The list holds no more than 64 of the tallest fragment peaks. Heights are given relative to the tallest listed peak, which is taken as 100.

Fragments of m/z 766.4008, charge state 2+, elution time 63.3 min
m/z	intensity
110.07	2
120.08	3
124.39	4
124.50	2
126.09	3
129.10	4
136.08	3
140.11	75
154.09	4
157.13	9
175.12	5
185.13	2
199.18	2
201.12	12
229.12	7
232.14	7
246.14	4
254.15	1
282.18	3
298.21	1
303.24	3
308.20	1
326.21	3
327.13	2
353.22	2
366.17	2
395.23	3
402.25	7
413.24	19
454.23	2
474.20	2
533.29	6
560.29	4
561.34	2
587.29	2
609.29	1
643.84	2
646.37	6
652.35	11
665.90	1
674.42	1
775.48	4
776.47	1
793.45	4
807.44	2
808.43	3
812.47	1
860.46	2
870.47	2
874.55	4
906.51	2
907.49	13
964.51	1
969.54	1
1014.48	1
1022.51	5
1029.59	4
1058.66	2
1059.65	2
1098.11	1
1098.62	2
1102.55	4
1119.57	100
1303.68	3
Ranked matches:
1) DIK(+56.03)PDNFLMGIGR - probable
Mods: propionylation on K3
Theoretical neutral mass: 1530.7864 Da
Error: +0.4 ppm
Matched intensity: 58%
Backbone bonds with an ion: 10 of 12
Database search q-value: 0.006
Species: Homo sapiens
Neutral mass: 1530.787 Da
Peak assignments: {"1119.57": "y10", "413.24": "b3", "907.49": "y8", "201.12": "a2", "652.35": "y11++", "402.25": "y4", "232.14": "y2", "229.12": "b2", "646.37": "y6", "533.29": "y5", "175.12": "y1", "1022.51": "y9", "793.45": "y7", "560.29": "y10++", "1102.55": "y10-NH3", "120.08": "F immonium", "1303.68": "y11", "282.18": "internal K(+56.03)P", "395.23": "b3-H2O", "327.13": "internal PDN", "587.29": "internal PDNFL", "643.84": "y11-NH3++", "474.20": "internal PDNF", "298.21": "internal IK(+56.03)"}

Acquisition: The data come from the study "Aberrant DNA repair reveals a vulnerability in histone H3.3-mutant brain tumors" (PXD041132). Sample organism: Homo sapiens. Proteolysis was carried out with trypsin. Instrument: Q Exactive HF, HCD.